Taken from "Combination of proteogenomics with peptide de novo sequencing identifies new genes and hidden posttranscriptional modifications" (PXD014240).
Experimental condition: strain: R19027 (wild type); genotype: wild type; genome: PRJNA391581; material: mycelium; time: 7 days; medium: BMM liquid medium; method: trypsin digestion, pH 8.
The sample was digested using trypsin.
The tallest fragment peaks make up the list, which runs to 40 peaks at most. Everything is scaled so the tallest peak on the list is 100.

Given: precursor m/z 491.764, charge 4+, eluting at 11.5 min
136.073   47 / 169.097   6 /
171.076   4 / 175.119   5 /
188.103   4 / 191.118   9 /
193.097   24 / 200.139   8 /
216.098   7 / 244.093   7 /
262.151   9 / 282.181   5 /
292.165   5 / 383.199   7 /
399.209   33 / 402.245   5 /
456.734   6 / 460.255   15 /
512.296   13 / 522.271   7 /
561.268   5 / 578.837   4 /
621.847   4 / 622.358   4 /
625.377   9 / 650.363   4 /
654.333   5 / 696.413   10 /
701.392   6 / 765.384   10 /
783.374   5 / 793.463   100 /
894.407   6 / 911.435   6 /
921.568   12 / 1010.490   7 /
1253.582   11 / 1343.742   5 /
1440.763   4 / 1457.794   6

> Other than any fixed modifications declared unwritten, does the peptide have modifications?
The answer is no.

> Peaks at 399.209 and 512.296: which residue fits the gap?
Between the peaks lies a gap of 113.087, matching leucine or isoleucine (L/I), for which the residue mass is 113.084.

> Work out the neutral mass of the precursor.
Mass (neutral) 1963.027 Da, computed as (m/z − 1.00728) × 4.

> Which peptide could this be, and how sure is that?
YKNTNTSYAKPALIHSR
Match confidence: 99%

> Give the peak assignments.
175.119 is y1, 262.151 is y2, 399.209 is y3, 512.296 is y4, 625.377 is y5, 696.413 is y6, 793.463 is y7, 921.568 is y8, 621.847 is y11++, 1343.742 is y12, 1457.794 is y13, 292.165 is b2, 1440.763 is y13-NH3, 169.097 is internal-PA, 188.103 is internal-NT-CO, 200.139 is internal-AK, 216.098 is internal-NT, 282.181 is internal-PAL, 460.255 is internal-YAKP

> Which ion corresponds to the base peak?
The ion at m/z 793.463 is y7, corresponding to the last 7 residues (PALIHSR), charge 1+.